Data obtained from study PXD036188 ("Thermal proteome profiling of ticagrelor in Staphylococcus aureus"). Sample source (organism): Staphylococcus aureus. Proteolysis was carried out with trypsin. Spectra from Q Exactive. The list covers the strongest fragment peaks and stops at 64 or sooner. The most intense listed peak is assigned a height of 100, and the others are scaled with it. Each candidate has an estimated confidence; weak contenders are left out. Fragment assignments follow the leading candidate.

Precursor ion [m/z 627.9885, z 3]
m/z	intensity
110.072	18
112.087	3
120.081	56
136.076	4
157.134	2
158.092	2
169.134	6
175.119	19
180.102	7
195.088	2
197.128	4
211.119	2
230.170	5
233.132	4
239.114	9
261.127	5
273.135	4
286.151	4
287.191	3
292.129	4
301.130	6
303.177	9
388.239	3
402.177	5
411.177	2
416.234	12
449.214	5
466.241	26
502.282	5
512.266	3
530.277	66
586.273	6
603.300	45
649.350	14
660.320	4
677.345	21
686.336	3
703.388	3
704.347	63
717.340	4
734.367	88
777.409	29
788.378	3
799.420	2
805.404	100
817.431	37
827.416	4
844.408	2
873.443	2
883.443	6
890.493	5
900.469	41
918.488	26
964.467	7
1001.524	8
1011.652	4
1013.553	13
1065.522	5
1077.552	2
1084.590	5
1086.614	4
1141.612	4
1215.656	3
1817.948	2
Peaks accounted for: 175.119 y1 | 303.177 y2 | 466.241 y3 | 603.300 y4 | 704.347 y5 | 817.431 y6 | 964.467 y7 | 1077.552 y8 | 287.191 b1 | 416.234 b2 | 530.277 b3 | 677.345 b4 | 734.367 b5 | 805.404 b6 | 918.488 b7 | 1065.522 b8 | 158.092 y1-NH3 | 286.151 y2-NH3 | 449.214 y3-NH3 | 586.273 y4-NH3 | 686.336 y5-H2O | 799.420 y6-H2O | 1013.553 y8-CH4SO | 1084.590 y9-CH4SO | 1141.612 y10-CH4SO | 512.266 b3-H2O | 660.320 b4-NH3 | 717.340 b5-NH3 | 788.378 b6-NH3 | 900.469 b7-H2O | 1001.524 b8-CH4SO | 1215.656 b10-CH4SO | 388.239 a2 | 502.282 a3 | 649.350 a4 | 777.409 a6 | 890.493 a7 | 211.119 internal-TH-CO | 233.132 internal-LM[Oxidation]-CO | 239.114 internal-TH | 261.127 internal-LM[Oxidation] | 273.135 internal-HY-CO | 292.129 internal-YQ | 301.130 internal-HY | 402.177 internal-THY | 110.072 imm(H) | 112.087 imm(R-NH3) | 120.081 imm(F) | 136.076 imm(Y) | 230.170 intact tag
ID: [TMT6plex]-GENFGALM[Oxidation]ITHYQR [secure]
Formula: C80[13C]4H129N22[15N]O24S | Calculated monoisotopic mass: 1880.9406 Da | Precursor error: +1.6 ppm | Observed mass: 1880.944 Da | Order not fixed by the main ion series: none